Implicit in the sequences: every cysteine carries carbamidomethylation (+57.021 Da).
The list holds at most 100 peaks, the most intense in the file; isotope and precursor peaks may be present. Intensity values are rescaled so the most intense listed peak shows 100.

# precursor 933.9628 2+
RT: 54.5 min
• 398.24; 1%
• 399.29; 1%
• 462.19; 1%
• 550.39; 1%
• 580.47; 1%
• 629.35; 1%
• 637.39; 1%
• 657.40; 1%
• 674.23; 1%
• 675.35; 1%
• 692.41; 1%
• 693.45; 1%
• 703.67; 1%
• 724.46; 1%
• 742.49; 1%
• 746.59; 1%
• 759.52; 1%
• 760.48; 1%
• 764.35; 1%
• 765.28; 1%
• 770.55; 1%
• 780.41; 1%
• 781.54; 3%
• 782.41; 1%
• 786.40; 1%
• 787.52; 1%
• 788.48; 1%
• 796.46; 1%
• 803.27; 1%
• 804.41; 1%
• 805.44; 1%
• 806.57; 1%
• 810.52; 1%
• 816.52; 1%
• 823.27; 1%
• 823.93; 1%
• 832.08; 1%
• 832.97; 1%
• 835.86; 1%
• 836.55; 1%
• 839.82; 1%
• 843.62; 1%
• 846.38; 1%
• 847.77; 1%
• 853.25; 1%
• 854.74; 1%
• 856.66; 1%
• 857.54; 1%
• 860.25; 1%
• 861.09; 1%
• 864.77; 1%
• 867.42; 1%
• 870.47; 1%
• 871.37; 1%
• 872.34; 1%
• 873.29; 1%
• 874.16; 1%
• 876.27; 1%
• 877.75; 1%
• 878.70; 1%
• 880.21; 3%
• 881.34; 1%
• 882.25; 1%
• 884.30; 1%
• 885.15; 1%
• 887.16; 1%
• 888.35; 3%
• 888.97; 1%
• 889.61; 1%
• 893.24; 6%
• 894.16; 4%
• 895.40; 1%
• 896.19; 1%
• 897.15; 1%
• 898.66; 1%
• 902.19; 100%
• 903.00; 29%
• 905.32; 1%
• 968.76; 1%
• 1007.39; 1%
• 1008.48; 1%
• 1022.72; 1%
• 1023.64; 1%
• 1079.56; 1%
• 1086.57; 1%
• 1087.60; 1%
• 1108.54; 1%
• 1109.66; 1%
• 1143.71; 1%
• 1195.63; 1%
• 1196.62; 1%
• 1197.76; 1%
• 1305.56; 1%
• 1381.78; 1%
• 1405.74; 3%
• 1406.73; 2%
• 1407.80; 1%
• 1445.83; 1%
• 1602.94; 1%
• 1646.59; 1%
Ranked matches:
  GM(ox)TRPLSTLIGSSQSCR (90%)
Modifications: oxidation on M2 | Formula: C74H131N25O27S2 | Precursor mass error: +1.2 ppm | Explained intensity: 2% | Bonds covered: 1 of 16 | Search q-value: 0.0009 | Measured neutral mass: 1865.911 Da | Order not fixed by the main ion series: G1-R4, P5-R17
Assignments: 1405.74 -> y13+, 1406.73 -> y13+ M+1

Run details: Proteolysis was carried out with trypsin. The measurements used LTQ Orbitrap Velos as the mass spectrometer and CID for fragmentation. Fragment m/z values are accurate only to about 0.5.